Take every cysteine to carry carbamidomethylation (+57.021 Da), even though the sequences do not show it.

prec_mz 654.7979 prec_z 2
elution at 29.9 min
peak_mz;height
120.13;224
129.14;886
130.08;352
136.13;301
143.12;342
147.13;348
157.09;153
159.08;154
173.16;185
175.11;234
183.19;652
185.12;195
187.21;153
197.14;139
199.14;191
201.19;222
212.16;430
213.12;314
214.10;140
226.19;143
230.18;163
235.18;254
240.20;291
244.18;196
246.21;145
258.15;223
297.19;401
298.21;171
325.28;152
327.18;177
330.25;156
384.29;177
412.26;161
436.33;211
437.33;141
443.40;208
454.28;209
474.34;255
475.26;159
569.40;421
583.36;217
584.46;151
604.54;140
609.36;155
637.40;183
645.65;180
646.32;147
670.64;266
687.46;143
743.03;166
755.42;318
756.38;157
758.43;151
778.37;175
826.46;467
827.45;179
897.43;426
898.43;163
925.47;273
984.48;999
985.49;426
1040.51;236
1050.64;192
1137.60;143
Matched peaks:
- 147.13: y1 +K
- 454.28: y3 +CF
- 583.36: y4 +E
- 755.42: y6 +GD
- 826.46: y7 +A
- 897.43: y8 +A
- 984.48: y9 +S
- 212.16: b3 +GGP
- 325.28: b4 +I
- 412.26: b5 +S
- 129.14: y1-H2O
- 436.33: y3-H2O
- 384.29: a5
- 120.13: imm. F
- 756.38: y6 M+1
- 827.45: y7 M+1
- 898.43: y8 M+1
- 985.49: y9 M+1
Assignment: GGPISAAGDECFK (almost certain, 99%)
Molecular formula: C55H85N15O20S
Calculated mass: 1307.5816 Da
Matched intensity: 38%
Bonds covered: 8 of 12
Protein match: Uncharacterized protein (A0A913XY91)
Location: 84-96
Neutral mass: 1307.581 Da
Order not fixed by the main ion series: G1-P3, G8-D9, C11-F12

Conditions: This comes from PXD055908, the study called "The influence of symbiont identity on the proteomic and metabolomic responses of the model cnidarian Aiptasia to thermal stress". Sample organism: Exaiptasia diaphana. Host fraction separated from symbionts by centrifugation, freeze-dried; proteins from metabolite-extraction pellet by filter-aided prep (SDC, reduction, alkylation, trypsin), C18 desalting; nanoLC C18 gradient, Orbitrap Fusion Lumos DDA top-20 HCD, ion-trap MS2. Sample conditions: material: host tissue fraction (symbionts removed). Protease: trypsin. The instrument in this experiment was Orbitrap Fusion Lumos; ions were fragmented by HCD. Fragment masses are of low resolution, good to about 0.5 m/z.